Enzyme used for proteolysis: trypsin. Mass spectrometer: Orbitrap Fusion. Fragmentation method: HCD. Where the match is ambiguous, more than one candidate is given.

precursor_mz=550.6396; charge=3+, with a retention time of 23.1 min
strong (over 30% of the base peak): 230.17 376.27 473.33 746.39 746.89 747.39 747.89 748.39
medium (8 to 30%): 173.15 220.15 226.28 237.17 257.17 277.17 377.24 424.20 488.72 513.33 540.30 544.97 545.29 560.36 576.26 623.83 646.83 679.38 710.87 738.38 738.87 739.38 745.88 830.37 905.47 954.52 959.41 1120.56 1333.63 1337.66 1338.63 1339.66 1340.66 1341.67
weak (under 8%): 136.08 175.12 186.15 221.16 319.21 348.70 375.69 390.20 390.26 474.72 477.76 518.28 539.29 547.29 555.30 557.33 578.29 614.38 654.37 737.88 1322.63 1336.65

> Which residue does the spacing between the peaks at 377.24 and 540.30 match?
Gap of 163.06 observed, consistent with residue mass 163.06 for tyrosine (Y).

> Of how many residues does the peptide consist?
Peptide length = 9 residues.

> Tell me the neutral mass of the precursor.
M = (m/z − 1.00728) × 3 = 1648.897 Da.

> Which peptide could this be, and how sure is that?
[+229.1629]-FYRPENTHK[+229.1629], probability 0.90

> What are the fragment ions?
136.08 → Imm-Y
230.17 → whole tag
257.17 → y(2)²⁺
348.70 → b(3)²⁺
376.27 → y(1)
377.24 → b(1)
477.76 → y(6)²⁺
513.33 → y(2)
540.30 → b(2)
544.97 → precursor-NH3³⁺
547.29 → y(7)-NH3²⁺
614.38 → y(3)
679.38 → b(3)-NH3
905.47 → b(5)-NH3
954.52 → y(6)
1120.56 → b(7)-NH3

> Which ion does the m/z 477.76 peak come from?
m/z 477.76 is y(6)²⁺: the last 6 residues (PENTHK), charge 2+.

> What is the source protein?
DNA (cytosine-5)-methyltransferase 1 (DNMT1, P26358), residues 1021 to 1029.

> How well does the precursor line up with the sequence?
With a calculated m/z of 550.6436, the error comes to -7.4 ppm.

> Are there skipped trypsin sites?
Missed cleavages: none.